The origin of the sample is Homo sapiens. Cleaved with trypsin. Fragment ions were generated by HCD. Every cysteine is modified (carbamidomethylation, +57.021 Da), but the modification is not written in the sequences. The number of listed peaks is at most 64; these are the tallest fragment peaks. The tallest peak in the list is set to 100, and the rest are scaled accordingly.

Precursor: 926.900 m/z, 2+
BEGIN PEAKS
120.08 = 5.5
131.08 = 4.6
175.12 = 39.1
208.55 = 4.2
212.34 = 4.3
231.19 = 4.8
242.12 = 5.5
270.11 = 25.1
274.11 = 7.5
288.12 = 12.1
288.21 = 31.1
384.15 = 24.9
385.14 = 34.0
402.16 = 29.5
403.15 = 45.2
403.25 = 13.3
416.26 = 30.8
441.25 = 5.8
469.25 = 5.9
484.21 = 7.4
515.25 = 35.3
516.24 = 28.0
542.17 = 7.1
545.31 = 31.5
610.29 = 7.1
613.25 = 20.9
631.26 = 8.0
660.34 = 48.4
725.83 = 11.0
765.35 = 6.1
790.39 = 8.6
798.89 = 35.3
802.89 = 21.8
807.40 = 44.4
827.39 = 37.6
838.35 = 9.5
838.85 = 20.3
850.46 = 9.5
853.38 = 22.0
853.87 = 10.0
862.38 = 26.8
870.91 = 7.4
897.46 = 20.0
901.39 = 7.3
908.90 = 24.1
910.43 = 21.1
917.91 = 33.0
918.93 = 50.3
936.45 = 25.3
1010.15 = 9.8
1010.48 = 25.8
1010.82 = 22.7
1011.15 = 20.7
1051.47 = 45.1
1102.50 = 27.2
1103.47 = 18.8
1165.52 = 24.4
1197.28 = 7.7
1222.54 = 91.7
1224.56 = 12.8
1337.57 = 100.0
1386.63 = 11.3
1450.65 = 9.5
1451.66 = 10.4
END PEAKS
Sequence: (carb)-SGTNLDGNDEFDEQLR
Estimated probability: 99%
Molecular formula: C74H113N23O33
Theoretical neutral mass: 1851.7871 Da
Explained intensity: 45%
Protein's organism: Homo sapiens
Stretches of unproven order: S1-N4
Assigned peaks: {"120.08": "imm F", "175.12": "y1+", "288.21": "y2+", "416.26": "y3+", "516.24": "b5+", "545.31": "y4+", "631.26": "b6+", "660.34": "y5+", "725.83": "y12++", "807.40": "y6+", "853.38": "y15-NH3++", "917.91": "precursor-H2O++", "936.45": "y7+", "1051.47": "y8+", "1165.52": "y9+", "1222.54": "y10+", "1337.57": "y11+", "1450.65": "y12+", "1451.66": "y12+ iso1"}